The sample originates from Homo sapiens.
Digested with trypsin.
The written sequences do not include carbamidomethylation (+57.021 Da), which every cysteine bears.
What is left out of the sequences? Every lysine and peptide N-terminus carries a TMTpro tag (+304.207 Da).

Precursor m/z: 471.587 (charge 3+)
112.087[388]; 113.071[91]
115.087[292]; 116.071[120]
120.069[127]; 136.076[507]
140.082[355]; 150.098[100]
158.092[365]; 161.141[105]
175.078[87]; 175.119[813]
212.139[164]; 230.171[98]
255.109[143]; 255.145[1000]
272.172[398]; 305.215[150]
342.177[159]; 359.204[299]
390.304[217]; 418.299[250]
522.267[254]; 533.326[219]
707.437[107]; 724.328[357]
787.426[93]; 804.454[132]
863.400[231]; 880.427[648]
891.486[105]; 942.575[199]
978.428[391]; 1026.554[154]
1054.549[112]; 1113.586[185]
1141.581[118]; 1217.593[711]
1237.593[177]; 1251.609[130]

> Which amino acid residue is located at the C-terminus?
That is arginine (R).

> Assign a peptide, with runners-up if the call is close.
IDRDSYSPR, 0.99

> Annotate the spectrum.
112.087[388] [imm(R-NH3)]; 113.071[91] [n/a]
115.087[292] [n/a]; 116.071[120] [n/a]
120.069[127] [n/a]; 136.076[507] [imm(Y)]
140.082[355] [n/a]; 150.098[100] [n/a]
158.092[365] [y1-NH3]; 161.141[105] [n/a]
175.078[87] [n/a]; 175.119[813] [y1]
212.139[164] [n/a]; 230.171[98] [n/a]
255.109[143] [n/a]; 255.145[1000] [y2-NH3]
272.172[398] [y2]; 305.215[150] [cleaved tag]
342.177[159] [y3-NH3]; 359.204[299] [y3]
390.304[217] [a1]; 418.299[250] [b1]
522.267[254] [y4]; 533.326[219] [b2]
707.437[107] [n/a]; 724.328[357] [y6]
787.426[93] [b4-NH3]; 804.454[132] [b4]
863.400[231] [y7-NH3]; 880.427[648] [y7]
891.486[105] [b5]; 942.575[199] [n/a]
978.428[391] [y8-NH3]; 1026.554[154] [a6]
1054.549[112] [b6]; 1113.586[185] [a7]
1141.581[118] [b7]; 1217.593[711] [n/a]
1237.593[177] [n/a]; 1251.609[130] [n/a]

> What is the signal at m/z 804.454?
Peak m/z 804.454 -> b4: the first 4 residues (IDRD), charge 1+.